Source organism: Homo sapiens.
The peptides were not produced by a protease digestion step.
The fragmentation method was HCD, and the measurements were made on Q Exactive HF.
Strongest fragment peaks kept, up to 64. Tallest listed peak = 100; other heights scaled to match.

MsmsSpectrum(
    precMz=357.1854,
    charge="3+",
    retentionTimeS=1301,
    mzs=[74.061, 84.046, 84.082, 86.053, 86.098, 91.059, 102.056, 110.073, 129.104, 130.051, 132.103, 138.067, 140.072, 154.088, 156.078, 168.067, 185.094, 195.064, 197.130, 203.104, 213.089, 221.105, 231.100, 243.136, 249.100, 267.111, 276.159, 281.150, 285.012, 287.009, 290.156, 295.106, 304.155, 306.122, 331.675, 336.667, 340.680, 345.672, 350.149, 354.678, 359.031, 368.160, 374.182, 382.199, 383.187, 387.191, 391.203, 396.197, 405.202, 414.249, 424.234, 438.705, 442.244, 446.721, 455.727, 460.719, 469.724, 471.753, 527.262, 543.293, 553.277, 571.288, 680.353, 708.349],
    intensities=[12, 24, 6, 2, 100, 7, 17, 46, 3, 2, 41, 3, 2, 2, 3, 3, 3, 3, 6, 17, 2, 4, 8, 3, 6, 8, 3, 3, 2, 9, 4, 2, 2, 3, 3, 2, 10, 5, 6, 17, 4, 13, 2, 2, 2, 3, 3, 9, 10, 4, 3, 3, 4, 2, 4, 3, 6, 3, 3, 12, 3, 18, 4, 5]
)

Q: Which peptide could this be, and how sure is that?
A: TEHPRSTEL (prob. 0.99)

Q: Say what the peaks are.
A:
  74.061 a1
  84.046 Imm-E-H2O
  86.098 Imm-L/I
  102.056 Imm-E
  110.073 Imm-H
  132.103 y1
  203.104 a2
  213.089 b2-H2O
  231.100 b2
  243.136 y2-H2O
  249.100 int(EH-H2O)
  267.111 int(EH)
  345.672 b6-H2O++
  350.149 b3-H2O
  354.678 b6++
  368.160 b3
  396.197 b7-H2O++
  405.202 b7++
  442.244 int(PRST)
  460.719 b8-H2O++
  469.724 b8++
  571.288 int(PRSTE)
  680.353 a6
  708.349 b6

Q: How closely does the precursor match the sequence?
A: A theoretical m/z of 357.1806 puts the error at +13.4 ppm.

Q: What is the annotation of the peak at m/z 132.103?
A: The peak at m/z 132.103 is y1: the last residue (L), charge 1+.

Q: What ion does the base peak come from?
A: Peak m/z 86.098 -> Imm-L/I: the immonium ion of leucine or isoleucine.